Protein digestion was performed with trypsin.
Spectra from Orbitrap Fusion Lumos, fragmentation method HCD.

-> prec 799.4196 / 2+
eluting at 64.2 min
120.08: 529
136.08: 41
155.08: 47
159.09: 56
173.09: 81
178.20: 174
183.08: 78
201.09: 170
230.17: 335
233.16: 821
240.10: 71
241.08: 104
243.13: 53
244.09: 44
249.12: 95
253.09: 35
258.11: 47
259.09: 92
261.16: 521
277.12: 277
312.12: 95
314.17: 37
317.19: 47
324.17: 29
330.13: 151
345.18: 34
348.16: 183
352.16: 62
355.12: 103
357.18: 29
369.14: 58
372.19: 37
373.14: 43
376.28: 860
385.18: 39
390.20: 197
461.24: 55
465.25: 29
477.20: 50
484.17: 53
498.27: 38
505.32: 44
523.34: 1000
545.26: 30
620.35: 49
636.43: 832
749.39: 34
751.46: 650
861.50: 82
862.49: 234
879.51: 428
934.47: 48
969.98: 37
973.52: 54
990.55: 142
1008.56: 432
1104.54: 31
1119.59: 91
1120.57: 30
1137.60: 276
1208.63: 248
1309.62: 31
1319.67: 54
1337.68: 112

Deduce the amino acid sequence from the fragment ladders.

The neutral mass of the precursor (m/z 799.4196, 2+) is 1596.825 Da.

y-ion series, C-terminus onward, starting at 19.018 (water plus a proton):
y1 376.28: +357.26 = K(+229.16)
y2 523.34: +147.06 = F
y3 636.43: +113.09 = L/I
y4 751.46: +115.03 = D
y5 879.51: +128.05 = Q
y6 1008.56: +129.05 = E
y7 1137.60: +129.04 = E
y8 1208.63: +71.03 = A
y9 1337.68: +129.05 = E
MH+ - last y ion: 260.15 = maybe F + L/I; order not shown

For the b series, read from the N-terminus and start from a proton (1.007):
b2 261.16: +260.15 = maybe F + L/I; order not shown
b3 390.20: +129.04 = E
b4 461.24: +71.04 = A

Sequence with mass gaps: <260.15>EAEEQDLFK(+229.16). Mass does not tell L from I, so L stands for either.

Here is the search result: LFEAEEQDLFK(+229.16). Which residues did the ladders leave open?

260.15: LF, 260.152 by calculation
The whole peptide comes to 1596.824 Da, against 1596.825 measured.

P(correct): 99%
Explained peaks: 376.28 -> y1, 523.34 -> y2, 636.43 -> y3, 751.46 -> y4, 879.51 -> y5, 1008.56 -> y6, 1137.60 -> y7, 1208.63 -> y8, 1337.68 -> y9, 261.16 -> b2, 390.20 -> b3, 461.24 -> b4, 861.50 -> y5-H2O, 862.49 -> y5-NH3, 990.55 -> y6-H2O, 1119.59 -> y7-H2O, 1120.57 -> y7-NH3, 1319.67 -> y9-H2O, 372.19 -> b3-H2O, 233.16 -> a2, 173.09 -> int(EA-CO), 183.08 -> int(EA-H2O), 201.09 -> int(EA), 240.10 -> int(EQ-H2O), 241.08 -> int(EE-H2O), 244.09 -> int(QD), 249.12 -> int(FE-CO), 258.11 -> int(EQ), 259.09 -> int(EE), 277.12 -> int(FE), 312.12 -> int(EAE-H2O), 330.13 -> int(EAE), 348.16 -> int(FEA), 355.12 -> int(EQD-H2O), 357.18 -> int(QDL), 373.14 -> int(EQD), 477.20 -> int(FEAE), 120.08 -> immonium F, 230.17 -> tag ion